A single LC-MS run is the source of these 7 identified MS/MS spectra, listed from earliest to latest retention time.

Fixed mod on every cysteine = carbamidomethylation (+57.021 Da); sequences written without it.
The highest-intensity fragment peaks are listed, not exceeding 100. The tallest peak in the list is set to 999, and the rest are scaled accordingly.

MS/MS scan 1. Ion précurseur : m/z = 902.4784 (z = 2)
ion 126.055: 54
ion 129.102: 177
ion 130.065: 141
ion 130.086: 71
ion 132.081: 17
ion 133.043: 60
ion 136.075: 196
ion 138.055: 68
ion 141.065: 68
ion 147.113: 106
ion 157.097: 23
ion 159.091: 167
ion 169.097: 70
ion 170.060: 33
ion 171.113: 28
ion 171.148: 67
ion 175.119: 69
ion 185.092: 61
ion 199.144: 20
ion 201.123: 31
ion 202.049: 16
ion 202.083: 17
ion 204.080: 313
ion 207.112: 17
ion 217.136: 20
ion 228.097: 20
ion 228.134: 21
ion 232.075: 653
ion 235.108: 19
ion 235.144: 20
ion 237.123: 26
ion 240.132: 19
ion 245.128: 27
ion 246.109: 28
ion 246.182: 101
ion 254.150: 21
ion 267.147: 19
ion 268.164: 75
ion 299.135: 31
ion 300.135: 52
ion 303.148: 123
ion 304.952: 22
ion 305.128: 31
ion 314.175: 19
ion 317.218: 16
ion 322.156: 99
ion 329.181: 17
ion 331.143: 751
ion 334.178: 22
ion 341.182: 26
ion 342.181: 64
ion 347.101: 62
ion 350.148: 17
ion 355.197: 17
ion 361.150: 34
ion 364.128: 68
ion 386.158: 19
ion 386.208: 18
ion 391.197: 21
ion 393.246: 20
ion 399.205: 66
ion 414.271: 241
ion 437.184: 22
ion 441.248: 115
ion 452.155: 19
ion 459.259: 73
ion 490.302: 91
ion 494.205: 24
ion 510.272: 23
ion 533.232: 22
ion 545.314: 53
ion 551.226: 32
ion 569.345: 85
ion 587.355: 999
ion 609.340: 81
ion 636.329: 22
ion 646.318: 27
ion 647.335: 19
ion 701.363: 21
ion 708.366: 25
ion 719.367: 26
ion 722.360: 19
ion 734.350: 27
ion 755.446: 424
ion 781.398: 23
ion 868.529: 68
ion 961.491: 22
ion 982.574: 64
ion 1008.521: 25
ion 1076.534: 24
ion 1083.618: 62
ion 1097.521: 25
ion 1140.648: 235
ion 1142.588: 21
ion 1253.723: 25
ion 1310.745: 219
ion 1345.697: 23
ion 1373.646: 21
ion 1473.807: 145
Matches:
#1 CAVYGLGTNLPAPPFVK (prob. 99%)
Explained intensity: 68%
Backbone bonds with an ion: 14 of 16
What each peak is: 587.355 (y5) | 331.143 (b3) | 232.075 (b2) | 755.446 (y7) | 204.080 (a2) | 1140.648 (y11) | 1310.745 (y13) | 136.075 (imm Y) | 129.102 (y1-H2O) | 1473.807 (y14) | 303.148 (a3) | 441.248 (int. PPFV) | 147.113 (y1) | 246.182 (y2) | 490.302 (y4) | 609.340 (int. PAPPFV) | 130.086 (y1-NH3) | 169.097 (int. PA) | 868.529 (y8) | 982.574 (y9) | 342.181 (int. PPF) | 1083.618 (y10) | 133.043 (a1) | 551.226 (b5) | 171.113 (int. AV) | 245.128 (int. PF) | 1253.723 (y12) | 494.205 (b4) | 510.272 (int. PAPPF) | 334.178 (int. AVY) | 391.197 (int. AVYG) | 228.134 (int. NL) | 217.136 (int. PF-CO) | 393.246 (y3) | 329.181 (int. TNL)

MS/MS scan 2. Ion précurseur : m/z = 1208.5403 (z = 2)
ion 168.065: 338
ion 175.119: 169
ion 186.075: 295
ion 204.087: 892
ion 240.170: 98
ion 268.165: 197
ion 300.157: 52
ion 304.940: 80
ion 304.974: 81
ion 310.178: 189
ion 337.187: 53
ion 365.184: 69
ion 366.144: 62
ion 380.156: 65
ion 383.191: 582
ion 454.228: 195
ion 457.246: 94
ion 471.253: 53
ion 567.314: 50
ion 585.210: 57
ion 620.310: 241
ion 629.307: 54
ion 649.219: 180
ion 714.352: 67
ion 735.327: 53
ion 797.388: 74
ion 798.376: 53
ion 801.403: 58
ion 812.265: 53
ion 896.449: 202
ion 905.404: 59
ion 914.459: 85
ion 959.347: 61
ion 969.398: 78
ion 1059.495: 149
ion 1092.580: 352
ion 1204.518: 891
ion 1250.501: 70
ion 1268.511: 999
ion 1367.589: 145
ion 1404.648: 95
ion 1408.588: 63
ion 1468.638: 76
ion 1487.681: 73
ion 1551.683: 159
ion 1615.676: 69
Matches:
#1 FSPGIDALM[Oxidation]TVPSDM[Oxidation]SDYFYK (prob. 90%)
Explained intensity: 52%
Backbone bonds with an ion: 9 of 20
Protein match: Uncharacterized protein (DPMN_109762, A0A9D4KAV0)
What each peak is: 1268.511 (y10) | 1204.518 (y10-CH4SO) | 383.191 (int. PGID) | 620.310 (y4) | 268.165 (int. PGI) | 454.228 (int. PGIDA) | 310.178 (y2) | 649.219 (int. PSDM[Oxidation]SD) | 1367.589 (y11) | 457.246 (y3) | 969.398 (y7) | 1468.638 (y12) | 1250.501 (y10-H2O) | 1615.676 (y13) | 905.404 (y7-CH4SO) | 735.327 (y5) | 300.157 (int. IDA) | 567.314 (int. PGIDAL)

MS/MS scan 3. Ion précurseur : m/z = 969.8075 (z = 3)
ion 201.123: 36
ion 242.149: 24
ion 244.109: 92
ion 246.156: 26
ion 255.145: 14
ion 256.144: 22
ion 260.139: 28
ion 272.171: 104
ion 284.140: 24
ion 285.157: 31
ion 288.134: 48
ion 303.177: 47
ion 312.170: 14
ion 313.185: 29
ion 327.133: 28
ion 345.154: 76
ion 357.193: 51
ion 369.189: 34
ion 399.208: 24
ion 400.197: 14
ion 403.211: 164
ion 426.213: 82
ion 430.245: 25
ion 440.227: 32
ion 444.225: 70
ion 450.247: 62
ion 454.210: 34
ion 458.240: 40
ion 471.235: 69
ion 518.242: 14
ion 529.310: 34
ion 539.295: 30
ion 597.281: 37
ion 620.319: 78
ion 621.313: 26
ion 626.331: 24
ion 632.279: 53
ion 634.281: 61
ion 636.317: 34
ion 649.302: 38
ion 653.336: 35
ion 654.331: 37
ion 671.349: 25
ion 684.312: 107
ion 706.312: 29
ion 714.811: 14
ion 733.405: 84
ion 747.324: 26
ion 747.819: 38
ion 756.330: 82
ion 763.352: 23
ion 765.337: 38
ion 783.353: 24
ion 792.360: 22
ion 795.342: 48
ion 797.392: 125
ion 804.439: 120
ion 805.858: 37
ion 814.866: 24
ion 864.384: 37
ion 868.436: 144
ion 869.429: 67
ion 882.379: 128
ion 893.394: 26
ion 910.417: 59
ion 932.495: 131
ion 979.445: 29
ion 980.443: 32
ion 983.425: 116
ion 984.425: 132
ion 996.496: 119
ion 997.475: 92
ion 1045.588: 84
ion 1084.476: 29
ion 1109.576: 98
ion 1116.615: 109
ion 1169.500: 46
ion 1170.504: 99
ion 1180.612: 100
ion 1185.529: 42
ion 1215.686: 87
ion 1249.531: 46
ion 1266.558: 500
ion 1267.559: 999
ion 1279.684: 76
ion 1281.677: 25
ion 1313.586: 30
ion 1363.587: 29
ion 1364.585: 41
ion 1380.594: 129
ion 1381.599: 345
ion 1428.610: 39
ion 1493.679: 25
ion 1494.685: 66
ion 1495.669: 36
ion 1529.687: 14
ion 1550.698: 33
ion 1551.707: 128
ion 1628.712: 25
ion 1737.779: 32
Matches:
#1 QRNSYGGFSSTQDTVVALQALSM[Oxidation]FGAR (prob. 99%)
Explained intensity: 33%
Backbone bonds with an ion: 20 of 26
Protein match: Alpha-2-macroglobulin (DPMN_107739, A0A9D4K7I7)
What each peak is: 868.436 (y8) | 932.495 (y9-CH4SO) | 797.392 (y7) | 804.439 (y8-CH4SO) | 996.496 (y9) | 1116.615 (y11-CH4SO) | 684.312 (y6) | 1180.612 (y11) | 1109.576 (y10) | 1215.686 (y12-CH4SO) | 756.330 (b14-H2O++) | 426.213 (y8-NH3++) | 620.319 (y6-CH4SO) | 345.154 (b6-NH3++) | 1279.684 (y12) | 450.247 (y4) | 910.417 (b8) | 632.279 (b5-NH3) | 303.177 (y3) | 1185.529 (b11) | 1428.610 (b13) | 649.302 (b5) | 765.337 (b14++) | 805.858 (b15-H2O++) | 597.281 (y5) | 980.443 (b9-H2O M+1) | 1313.586 (b12) | 1084.476 (b10) | 313.185 (int. ALQ) | 979.445 (b9-H2O) | 621.313 (a5) | 893.394 (b8-NH3) | 246.156 (y2) | 1628.712 (b15) | 814.866 (b15++) | 399.208 (b3) | 763.352 (b7) | 714.811 (b13++)
Likely interfering peptide: VTWGLNPWTSYNDMPR, charge 2, m/z 968.95; its peaks: 201.123 (b2) | 272.171 (y2) | 403.211 (y3) | 444.225 (b4) | 518.242 (y4) | 671.349 (b6) | 795.342 (y6) | 882.379 (y7) | 983.425 (y8) | 1169.500 (y9) | 1266.558 (y10) | 1380.594 (y11) | 1493.679 (y12) | 1550.698 (y13)

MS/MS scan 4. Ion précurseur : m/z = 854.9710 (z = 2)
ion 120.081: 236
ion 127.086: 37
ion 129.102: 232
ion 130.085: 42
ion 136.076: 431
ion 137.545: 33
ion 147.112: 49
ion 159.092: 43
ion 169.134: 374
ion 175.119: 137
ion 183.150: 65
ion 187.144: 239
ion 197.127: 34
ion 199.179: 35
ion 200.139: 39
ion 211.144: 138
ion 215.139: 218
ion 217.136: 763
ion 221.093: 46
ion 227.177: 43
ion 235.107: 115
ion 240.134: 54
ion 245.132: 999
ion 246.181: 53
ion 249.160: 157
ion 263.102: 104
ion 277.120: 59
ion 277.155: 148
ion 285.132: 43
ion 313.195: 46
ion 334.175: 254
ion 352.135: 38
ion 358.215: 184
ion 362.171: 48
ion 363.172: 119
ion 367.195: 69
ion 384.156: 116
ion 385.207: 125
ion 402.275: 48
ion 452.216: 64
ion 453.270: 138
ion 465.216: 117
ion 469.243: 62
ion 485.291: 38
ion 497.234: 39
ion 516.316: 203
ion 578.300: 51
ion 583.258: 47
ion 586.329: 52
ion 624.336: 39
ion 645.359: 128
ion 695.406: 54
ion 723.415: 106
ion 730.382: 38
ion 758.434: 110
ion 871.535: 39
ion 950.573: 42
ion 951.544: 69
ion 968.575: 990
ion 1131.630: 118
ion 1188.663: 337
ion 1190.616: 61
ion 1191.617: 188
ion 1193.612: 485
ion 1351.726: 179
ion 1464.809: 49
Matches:
#1 IMLYGYPLLENGVVK (prob. 99%)
Explained intensity: 71%
Backbone bonds with an ion: 12 of 14
Protein match: Uncharacterized protein (DPMN_186670, A0A9D4DQ24)
What each peak is: 245.132 (b2) | 968.575 (y9) | 217.136 (a2) | 1193.612 (b10) | 136.076 (imm Y) | 1188.663 (y11) | 334.175 (int. LYG) | 129.102 (y1-H2O) | 516.316 (y5) | 358.215 (b3) | 1351.726 (y12) | 249.160 (int. LY-CO) | 277.155 (int. LY) | 453.270 (int. PLLE) | 211.144 (int. PL) | 645.359 (y6) | 1131.630 (y10) | 465.216 (int. MLYG) | 384.156 (int. YGY) | 758.434 (y7) | 951.544 (y9-NH3) | 183.150 (int. PL-CO) | 246.181 (y2) | 586.329 (y11-NH3++) | 578.300 (b5) | 147.112 (y1) | 1464.809 (y13) | 402.275 (y4) | 221.093 (int. YG) | 227.177 (int. LL) | 950.573 (y9-H2O) | 130.085 (y1-NH3) | 624.336 (int. PLLENG) | 871.535 (y8) | 199.179 (int. LL-CO)

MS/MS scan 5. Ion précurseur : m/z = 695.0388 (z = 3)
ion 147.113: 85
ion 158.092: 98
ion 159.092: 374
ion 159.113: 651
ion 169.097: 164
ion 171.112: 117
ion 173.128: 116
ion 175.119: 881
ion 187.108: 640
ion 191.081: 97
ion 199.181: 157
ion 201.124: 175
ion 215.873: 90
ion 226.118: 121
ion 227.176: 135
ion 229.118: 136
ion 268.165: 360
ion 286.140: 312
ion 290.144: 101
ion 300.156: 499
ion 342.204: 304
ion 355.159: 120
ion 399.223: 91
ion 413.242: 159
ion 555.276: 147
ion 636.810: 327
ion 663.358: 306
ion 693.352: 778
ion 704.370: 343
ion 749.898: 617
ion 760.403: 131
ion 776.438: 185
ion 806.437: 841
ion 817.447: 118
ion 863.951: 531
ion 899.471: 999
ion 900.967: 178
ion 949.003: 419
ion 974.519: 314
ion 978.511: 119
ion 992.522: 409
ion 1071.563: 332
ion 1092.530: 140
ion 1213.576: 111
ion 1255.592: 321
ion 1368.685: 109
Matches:
#1 VSVADLLIYNSMFAIRDR (prob. 99%)
Explained intensity: 81%
Backbone bonds with an ion: 11 of 17
Protein match: Glutathione S-transferase (DPMN_004069, A0A9D4RVK1)
What each peak is: 899.471 (y15++) | 175.119 (y1) | 806.437 (y13++) | 693.352 (y11++) | 159.113 (a2) | 187.108 (b2) | 749.898 (y12++) | 863.951 (y14++) | 300.156 (int. ADL) | 949.003 (y16++) | 992.522 (y17++) | 268.165 (b3-H2O) | 1071.563 (b10-NH3) | 636.810 (y10++) | 1255.592 (y10-NH3) | 286.140 (int. VAD) | 342.204 (int. DLL) | 201.124 (int. DL-CO) | 169.097 (b2-H2O) | 413.242 (int. ADLL) | 199.181 (int. LL-CO) | 555.276 (y9++) | 1092.530 (y9-NH3) | 229.118 (int. DL) | 227.176 (int. LL) | 760.403 (y6-NH3) | 171.112 (int. VA) | 1368.685 (y11-NH3) | 290.144 (y2) | 158.092 (y1-NH3) | 399.223 (int. VADL)

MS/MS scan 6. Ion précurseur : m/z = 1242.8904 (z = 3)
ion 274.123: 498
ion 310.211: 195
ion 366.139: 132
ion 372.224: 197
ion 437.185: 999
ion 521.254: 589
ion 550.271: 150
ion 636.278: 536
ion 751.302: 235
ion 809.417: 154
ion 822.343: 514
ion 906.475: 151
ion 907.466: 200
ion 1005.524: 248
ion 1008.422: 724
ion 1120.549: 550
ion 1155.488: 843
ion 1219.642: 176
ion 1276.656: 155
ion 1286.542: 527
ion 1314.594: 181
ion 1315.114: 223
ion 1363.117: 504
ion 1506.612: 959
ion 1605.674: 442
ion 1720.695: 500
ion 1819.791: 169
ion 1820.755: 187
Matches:
#1 CLYLMSSFPPPDKSQGVVDVGYMFWADDSCVR (prob. 90%)
Explained intensity: 77%
Backbone bonds with an ion: 16 of 31
Protein match: SRCR domain-containing protein (DPMN_026700, A0A9D4LT44)
What each peak is: 437.185 (b3) | 1506.612 (y12) | 1155.488 (y9) | 1008.422 (y8) | 521.254 (y4) | 636.278 (y5) | 1286.542 (y10) | 822.343 (y7) | 1363.117 (y24++) | 1720.695 (y14) | 274.123 (b2) | 1605.674 (y13) | 751.302 (y6) | 1314.594 (y23++) | 1819.791 (y15) | 550.271 (b4)

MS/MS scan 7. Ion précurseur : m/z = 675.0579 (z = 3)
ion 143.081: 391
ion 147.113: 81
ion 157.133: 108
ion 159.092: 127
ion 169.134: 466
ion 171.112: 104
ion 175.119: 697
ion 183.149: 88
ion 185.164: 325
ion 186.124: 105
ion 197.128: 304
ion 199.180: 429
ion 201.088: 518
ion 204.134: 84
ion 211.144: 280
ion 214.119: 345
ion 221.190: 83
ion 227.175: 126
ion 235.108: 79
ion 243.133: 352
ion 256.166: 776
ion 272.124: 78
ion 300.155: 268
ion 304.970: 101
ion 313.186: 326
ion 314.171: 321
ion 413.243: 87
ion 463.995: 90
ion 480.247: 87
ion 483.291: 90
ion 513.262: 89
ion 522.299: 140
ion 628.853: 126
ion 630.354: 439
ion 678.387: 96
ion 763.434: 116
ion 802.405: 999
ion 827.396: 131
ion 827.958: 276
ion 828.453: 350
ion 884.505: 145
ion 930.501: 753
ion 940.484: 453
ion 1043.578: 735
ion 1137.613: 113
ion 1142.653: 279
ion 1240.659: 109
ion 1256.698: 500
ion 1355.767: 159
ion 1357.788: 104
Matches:
#1 AALLEAVVNVIKGDNLLDR (prob. 99%)
Explained intensity: 74%
Backbone bonds with an ion: 12 of 18
Protein match: (S)-3-amino-2-methylpropionate transaminase (DPMN_032975, A0A9D4RIS5)
What each peak is: 802.405 (y7) | 256.166 (b3) | 930.501 (y8) | 1043.578 (y9) | 175.119 (y1) | 201.088 (int. EA) | 1256.698 (y11) | 630.354 (y5) | 199.180 (int. LL-CO) | 143.081 (b2) | 243.133 (int. LE) | 828.453 (y15++ M+1) | 214.119 (int. VN) | 313.186 (int. VVN) | 314.171 (int. LEA) | 1142.653 (y10) | 827.958 (y15++) | 300.155 (int. EAV) | 1355.767 (y12) | 884.505 (y16++) | 522.299 (y9++) | 227.175 (int. LL) | 628.853 (y11++) | 763.434 (y14++) | 186.124 (int. KG) | 171.112 (int. AV) | 678.387 (y12++) | 413.243 (int. LEAV)

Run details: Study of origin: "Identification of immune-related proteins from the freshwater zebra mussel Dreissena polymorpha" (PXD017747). The origin of the sample is Dreissena polymorpha. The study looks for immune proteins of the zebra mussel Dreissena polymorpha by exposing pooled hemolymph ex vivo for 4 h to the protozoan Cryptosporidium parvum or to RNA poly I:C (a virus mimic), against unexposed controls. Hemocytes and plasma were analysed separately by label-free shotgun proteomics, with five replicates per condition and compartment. Proteins were proteolysed with trypsin. What were the spectra measured on? Q Exactive HF.